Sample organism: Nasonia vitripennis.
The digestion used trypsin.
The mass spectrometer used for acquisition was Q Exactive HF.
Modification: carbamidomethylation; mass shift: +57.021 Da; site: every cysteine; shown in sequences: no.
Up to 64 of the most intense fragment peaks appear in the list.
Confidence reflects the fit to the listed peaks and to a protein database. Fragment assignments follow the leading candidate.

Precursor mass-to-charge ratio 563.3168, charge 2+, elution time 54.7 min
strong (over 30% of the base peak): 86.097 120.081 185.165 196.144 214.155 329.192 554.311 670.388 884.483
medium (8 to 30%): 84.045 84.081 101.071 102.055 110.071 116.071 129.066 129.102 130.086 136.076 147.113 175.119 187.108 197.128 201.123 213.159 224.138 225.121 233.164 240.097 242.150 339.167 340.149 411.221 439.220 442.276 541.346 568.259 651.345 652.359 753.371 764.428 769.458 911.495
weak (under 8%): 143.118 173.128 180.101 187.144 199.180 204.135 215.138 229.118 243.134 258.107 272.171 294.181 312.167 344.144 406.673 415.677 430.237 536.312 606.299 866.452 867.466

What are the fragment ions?
| m/z | ion |
|---|---|
| 175.119 | y1 |
| 272.171 | y2 |
| 329.192 | y3 |
| 442.276 | y4 |
| 541.346 | y5 |
| 670.388 | y6 |
| 769.458 | y7 |
| 884.483 | y8 |
| 242.150 | b2 |
| 312.167 | y3-NH3 |
| 224.138 | b2-H2O |
| 225.121 | b2-NH3 |
| 339.167 | b3-H2O |
| 340.149 | b3-NH3 |
| 439.220 | b4-NH3 |
| 568.259 | b5-NH3 |
| 101.071 | a1 |
| 214.155 | a2 |
| 554.311 | parent-H2O 2+ |
| 185.165 | int(VI-CO) |
| 201.123 | int(ID-CO) |
| 213.159 | int(VI) |
| 229.118 | int(ID) |
| 344.144 | int(DVE) |
| 84.045 | immonium E-H2O |
| 86.097 | immonium L/I |
| 102.055 | immonium E |

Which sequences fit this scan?
QIDVEVIGPR [confident, 99%]

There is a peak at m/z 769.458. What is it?
Ion y7 is the peak at m/z 769.458: the last 7 residues (VEVIGPR), charge 1+.

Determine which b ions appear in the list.
b2.

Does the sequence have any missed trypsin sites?
Missed cleavages: none.